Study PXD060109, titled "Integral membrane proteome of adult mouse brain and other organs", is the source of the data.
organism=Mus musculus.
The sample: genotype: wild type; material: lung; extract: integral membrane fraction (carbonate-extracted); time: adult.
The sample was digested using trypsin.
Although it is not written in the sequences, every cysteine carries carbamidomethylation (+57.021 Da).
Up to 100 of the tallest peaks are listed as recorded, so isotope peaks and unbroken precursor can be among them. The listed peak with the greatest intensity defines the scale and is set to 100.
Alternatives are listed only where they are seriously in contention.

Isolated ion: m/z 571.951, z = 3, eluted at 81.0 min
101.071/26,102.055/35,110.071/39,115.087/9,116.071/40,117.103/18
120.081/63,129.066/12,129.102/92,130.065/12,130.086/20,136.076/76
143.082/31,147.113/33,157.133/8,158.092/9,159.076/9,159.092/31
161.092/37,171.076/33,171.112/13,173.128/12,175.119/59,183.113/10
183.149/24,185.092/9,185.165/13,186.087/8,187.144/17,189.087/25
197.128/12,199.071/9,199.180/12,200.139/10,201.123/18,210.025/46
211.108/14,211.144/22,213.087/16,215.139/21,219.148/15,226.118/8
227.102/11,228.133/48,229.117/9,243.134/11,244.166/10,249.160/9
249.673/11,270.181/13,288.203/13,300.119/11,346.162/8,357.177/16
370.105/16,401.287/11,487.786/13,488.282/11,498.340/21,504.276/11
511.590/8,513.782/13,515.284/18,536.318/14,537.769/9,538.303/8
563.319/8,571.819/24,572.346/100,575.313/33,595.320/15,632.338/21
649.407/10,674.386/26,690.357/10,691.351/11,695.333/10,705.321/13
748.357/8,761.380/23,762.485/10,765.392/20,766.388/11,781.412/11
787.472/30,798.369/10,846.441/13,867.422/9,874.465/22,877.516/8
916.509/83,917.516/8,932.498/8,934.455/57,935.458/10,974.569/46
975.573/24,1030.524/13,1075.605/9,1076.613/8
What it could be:
1. STESSM(+15.99)TPDLLNFKK	99%
Monoisotopic mass: 1712.8291 Da
Bond coverage: 8 of 14
Measured neutral mass: 1712.831 Da
Peak identities:
ion	m/z
y1	147.113
y4	536.318
y5	649.407
y6	762.485
y7	877.516
y8	974.569
y8++	487.786
y9	1075.605
y9++	538.303
b2	189.087
y1-H2O	129.102
y1-NH3	130.086
y12-NH3++	690.357
b2-H2O	171.076
b3-H2O	300.119
a2	161.092
imm(E)	102.055
imm(F)	120.081
y8 M+1	975.573
y9 M+1	1076.613